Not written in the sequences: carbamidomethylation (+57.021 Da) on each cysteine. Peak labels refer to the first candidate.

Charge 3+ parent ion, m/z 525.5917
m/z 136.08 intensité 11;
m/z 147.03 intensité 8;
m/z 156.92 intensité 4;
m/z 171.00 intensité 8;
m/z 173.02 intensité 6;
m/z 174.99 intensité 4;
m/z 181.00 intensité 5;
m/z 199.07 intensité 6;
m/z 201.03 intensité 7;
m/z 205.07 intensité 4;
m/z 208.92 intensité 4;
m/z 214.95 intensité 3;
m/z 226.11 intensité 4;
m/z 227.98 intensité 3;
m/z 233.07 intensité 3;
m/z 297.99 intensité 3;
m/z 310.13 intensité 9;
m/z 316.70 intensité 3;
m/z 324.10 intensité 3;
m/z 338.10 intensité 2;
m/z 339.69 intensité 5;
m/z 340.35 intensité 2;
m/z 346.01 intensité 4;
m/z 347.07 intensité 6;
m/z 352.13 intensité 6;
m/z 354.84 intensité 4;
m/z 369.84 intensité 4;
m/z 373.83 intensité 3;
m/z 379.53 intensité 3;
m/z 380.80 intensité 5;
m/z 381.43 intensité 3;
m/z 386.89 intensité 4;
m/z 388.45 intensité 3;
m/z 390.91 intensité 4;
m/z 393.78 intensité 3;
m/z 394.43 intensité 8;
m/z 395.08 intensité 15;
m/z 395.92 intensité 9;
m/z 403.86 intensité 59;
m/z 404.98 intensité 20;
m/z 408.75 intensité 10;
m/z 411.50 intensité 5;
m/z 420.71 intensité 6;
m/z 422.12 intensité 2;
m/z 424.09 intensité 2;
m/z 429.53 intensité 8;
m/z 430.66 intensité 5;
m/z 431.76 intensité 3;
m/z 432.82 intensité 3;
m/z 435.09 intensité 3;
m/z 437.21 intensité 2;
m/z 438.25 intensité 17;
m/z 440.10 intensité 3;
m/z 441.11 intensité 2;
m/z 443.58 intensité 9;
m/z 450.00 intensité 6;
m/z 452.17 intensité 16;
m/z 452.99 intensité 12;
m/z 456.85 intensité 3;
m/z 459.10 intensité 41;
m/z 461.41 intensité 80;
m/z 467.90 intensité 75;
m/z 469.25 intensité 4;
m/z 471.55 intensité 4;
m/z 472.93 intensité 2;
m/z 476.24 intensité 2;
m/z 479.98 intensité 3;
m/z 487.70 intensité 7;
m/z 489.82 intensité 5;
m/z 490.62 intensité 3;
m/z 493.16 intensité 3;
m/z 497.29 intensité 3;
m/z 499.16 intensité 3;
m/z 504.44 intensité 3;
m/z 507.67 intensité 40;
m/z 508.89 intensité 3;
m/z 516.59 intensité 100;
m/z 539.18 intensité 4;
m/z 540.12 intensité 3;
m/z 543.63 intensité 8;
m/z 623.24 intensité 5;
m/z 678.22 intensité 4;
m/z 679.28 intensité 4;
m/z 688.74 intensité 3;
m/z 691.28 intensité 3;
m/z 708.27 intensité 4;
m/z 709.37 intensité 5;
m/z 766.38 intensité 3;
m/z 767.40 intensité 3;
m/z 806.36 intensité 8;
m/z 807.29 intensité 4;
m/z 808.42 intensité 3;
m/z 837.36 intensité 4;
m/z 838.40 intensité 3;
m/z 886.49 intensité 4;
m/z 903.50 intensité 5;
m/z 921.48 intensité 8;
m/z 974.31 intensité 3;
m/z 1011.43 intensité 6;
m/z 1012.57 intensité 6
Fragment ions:
136.08 immonium Y
147.03 y1
171.00 a2
199.07 b2
310.13 y2
467.90 y4
539.18 y5
766.38 y7
837.36 y8
838.40 y8 isotope
Best candidate: PTMAEAHANLASAYK
Estimated probability: 95%
Also possible: none
Modified residues: none; Intensity explained: 15%; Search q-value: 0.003; Precursor neutral mass: 1573.753 Da

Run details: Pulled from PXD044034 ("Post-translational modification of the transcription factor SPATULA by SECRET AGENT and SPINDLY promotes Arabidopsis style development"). The sample under study is from Arabidopsis thaliana. Conditions of this sample: material: inflorescence. Proteolytic enzyme: trypsin. Instrument = Orbitrap Fusion; fragmentation = HCD. Low-resolution MS/MS; allow 0.5 m/z on fragment masses.